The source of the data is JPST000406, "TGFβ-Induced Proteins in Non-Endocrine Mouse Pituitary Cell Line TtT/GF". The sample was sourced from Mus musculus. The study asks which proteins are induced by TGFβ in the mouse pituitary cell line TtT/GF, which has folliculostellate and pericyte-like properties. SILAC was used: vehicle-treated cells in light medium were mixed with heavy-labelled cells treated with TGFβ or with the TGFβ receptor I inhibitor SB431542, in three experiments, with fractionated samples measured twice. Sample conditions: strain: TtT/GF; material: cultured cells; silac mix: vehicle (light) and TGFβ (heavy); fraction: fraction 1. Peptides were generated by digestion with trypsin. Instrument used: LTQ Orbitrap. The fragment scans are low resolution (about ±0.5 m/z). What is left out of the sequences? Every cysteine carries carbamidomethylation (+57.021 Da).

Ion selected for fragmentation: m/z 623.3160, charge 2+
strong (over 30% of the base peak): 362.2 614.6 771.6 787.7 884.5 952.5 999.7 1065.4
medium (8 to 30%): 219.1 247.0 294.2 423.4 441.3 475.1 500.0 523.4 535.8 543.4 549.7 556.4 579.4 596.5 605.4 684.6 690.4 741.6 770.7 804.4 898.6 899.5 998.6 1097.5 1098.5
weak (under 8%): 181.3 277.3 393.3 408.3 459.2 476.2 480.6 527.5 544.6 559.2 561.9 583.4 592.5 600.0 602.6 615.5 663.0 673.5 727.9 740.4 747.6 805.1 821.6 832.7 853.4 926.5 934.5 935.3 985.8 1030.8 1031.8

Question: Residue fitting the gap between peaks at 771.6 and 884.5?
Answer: The observed gap, 112.9, agrees with the residue mass of leucine or isoleucine (L/I), 113.1.

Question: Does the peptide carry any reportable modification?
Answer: Yes, it is modified: a heavy SILAC label on R10.

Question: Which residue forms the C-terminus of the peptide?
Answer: Arginine, written R.

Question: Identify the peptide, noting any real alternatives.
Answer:
* DMDLSQYVIR(+6.02) (99%)

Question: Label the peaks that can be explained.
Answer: {"y6": 771.6, "y8": 999.7, "parent-H2O++": 614.6, "b8": 952.5, "b3": 362.2, "y7": 884.5, "b9": 1065.4, "y4": 556.4, "y2": 294.2, "y5": 684.6, "b4": 475.1, "b6": 690.4, "b2": 247.0, "a2": 219.1, "b7": 853.4, "y1": 181.3, "b8-H2O": 934.5, "y3": 393.3, "b4 isotope": 476.2, "y2-NH3": 277.3}

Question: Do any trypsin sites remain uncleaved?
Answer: Zero missed sites.

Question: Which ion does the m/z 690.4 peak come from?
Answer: The signal at m/z 690.4 corresponds to b6, namely the first 6 residues (DMDLSQ), charge 1+.